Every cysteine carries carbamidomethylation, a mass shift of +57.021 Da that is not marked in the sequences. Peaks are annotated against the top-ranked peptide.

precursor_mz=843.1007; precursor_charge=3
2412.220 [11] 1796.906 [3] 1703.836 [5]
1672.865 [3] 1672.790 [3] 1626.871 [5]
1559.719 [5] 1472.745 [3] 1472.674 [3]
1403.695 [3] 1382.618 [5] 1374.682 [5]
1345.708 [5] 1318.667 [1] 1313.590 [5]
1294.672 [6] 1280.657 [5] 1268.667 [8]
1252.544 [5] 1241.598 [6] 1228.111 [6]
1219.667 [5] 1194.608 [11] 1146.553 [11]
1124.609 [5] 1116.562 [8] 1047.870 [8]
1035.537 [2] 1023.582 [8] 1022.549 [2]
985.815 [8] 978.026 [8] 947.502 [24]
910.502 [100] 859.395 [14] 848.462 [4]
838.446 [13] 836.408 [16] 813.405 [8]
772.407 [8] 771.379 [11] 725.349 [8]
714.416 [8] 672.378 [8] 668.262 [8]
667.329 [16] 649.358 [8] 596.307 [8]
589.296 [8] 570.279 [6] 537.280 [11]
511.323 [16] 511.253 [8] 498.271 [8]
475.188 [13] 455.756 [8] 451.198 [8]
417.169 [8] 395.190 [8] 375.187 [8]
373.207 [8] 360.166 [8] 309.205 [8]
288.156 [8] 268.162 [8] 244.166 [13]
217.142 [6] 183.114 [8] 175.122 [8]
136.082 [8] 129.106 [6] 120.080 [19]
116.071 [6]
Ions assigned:
* 120.080 = imm. F
* 244.166 = y2
* 288.156 = b3
* 455.756 = y9(2+)
* 511.323 = y5
* 596.307 = internal-PSSQPV
* 813.405 = b8
* 910.502 = y9
* 1023.582 = y10
* 1124.609 = y11
* 1146.553 = b11
* 1241.598 = b12-H2O
* 1268.667 = y13
* 1403.695 = b14
Potential peptides:
1) VSTVDVDPFDALSGTLPSSQPVAPK [90%]
Theoretical neutral mass: 2526.2853 Da | Error: -2.0 ppm | Explained intensity: 33% | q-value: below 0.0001 | Residues whose order the peaks leave open: V1-T3, V4-P8, F9-A11, S13-G14, P17-Q20, P21-A23, P24-K25

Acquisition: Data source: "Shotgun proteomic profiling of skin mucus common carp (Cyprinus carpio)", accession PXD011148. Organism(s): Cyprinus carpio. Recorded for this sample: material: skin mucus; treatment: Ichthyophthirius multifiliis exposure by cohabitation; time: 1 day post-exposure; group: exposed 1 day. The proteins underwent trypsin digestion. Measurements were performed with TripleTOF 5600 as the instrument.